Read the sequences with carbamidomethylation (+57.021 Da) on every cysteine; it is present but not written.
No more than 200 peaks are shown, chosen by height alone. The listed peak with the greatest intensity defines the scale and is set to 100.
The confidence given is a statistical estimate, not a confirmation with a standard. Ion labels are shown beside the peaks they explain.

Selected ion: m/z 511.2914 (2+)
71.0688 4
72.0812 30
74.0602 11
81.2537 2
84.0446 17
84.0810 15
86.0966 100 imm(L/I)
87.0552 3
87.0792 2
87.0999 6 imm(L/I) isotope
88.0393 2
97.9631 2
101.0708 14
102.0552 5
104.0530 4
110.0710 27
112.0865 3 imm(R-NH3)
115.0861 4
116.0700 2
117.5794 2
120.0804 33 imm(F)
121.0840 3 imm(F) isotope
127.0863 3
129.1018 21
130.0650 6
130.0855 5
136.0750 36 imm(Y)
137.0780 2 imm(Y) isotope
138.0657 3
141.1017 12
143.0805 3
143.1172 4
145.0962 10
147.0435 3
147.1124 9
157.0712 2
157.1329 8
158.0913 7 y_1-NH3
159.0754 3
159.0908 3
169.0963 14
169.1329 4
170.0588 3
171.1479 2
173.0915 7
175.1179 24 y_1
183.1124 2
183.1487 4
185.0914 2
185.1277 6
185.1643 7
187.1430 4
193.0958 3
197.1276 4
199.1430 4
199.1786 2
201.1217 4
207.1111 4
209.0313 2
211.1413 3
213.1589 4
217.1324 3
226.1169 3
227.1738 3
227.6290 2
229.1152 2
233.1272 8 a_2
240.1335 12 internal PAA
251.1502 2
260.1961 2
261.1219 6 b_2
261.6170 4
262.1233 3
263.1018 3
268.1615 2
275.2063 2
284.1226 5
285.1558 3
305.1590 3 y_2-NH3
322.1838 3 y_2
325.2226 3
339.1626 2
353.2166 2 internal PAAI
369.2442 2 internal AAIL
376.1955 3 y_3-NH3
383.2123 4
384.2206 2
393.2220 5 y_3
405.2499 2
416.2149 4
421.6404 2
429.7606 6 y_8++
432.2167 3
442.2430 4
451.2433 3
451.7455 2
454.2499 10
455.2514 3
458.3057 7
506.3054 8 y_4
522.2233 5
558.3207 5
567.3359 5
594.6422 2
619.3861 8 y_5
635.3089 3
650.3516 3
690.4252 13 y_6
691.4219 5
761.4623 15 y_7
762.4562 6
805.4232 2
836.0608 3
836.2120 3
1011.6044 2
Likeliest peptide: YPAAILAFR [0.99]
Formula: C50H76N12O11; Calculated monoisotopic mass: 1020.5757 Da; Bonds covered: 8 of 8; Organism: Nitrospira moscoviensis; Measured neutral mass: 1020.568 Da; Residues the ladder does not order: none

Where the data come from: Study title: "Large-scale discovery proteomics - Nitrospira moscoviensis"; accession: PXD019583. Sample from Nitrospira moscoviensis. Conditions of this sample: run type: fraction series; strain: M-1; genome: NZ_CP011801.1; material: cells; medium: NOB mineral salts medium with nitrite; setting: membrane bioreactor, steady state; extract: soluble protein fraction, high pH reversed-phase fractionated; fraction: high pH fraction 6. The peptides result from digestion with trypsin. The instrument was Q Exactive.